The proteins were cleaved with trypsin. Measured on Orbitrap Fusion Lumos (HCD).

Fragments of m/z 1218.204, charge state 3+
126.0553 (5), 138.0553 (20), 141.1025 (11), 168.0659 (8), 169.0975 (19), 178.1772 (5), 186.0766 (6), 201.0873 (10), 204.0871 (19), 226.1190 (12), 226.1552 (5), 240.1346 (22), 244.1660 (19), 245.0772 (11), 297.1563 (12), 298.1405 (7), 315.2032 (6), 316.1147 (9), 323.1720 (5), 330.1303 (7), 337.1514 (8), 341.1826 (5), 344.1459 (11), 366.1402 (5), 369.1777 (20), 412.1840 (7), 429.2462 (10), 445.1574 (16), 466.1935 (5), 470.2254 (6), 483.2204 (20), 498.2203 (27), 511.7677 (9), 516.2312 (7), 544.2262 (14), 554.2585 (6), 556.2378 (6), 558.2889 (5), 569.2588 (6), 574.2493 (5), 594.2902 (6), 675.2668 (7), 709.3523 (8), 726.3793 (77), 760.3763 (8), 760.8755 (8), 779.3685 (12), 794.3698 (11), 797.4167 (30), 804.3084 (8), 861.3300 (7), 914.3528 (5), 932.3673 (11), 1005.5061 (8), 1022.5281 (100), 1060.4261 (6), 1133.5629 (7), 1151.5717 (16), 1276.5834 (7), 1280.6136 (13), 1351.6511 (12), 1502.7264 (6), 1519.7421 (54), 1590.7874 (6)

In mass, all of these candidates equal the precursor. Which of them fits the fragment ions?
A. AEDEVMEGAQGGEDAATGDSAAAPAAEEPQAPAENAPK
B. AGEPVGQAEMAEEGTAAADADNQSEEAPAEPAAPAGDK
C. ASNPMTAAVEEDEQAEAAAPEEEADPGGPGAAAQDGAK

It's A: AEDEVMEGAQGGEDAATGDSAAAPAAEEPQAPAENAPK.

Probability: 0.99
Annotated peaks:
ion	m/z
y2 +PK	244.17
y3 +A	315.20
y4 +N	429.25
y5 +E	558.29
y7 +PA	726.38
y8 +A	797.42
y10 +PQ	1022.53
y10(2+)	511.77
y11 +E	1151.57
y12 +E	1280.61
y13 +A	1351.65
y15 +PA	1519.74
y15(2+)	760.38
y16 +A	1590.79
b2 +AE	201.09
b3 +D	316.11
b4 +E	445.16
b5 +V	544.23
b6 +M	675.27
b7 +E	804.31
b8 +G	861.33
b9 +A	932.37
b10 +Q	1060.43
y2-H2O	226.16
y7-NH3	709.35
y10-NH3	1005.51
y11-H2O	1133.56
y15-NH3	1502.73
b9-H2O	914.35
a5	516.23
internal AP-CO	141.10
internal AP	169.10
internal PQ	226.12
internal AAP	240.13
internal ED	245.08
internal PQA	297.16
internal PAE	298.14
internal AEE	330.13
internal DEV	344.15
internal PAAE	369.18
internal PAEN	412.18
internal PAENA	483.22
internal PAAEE	498.22
internal PQAPAE	594.29
y15(2+) 13C	760.88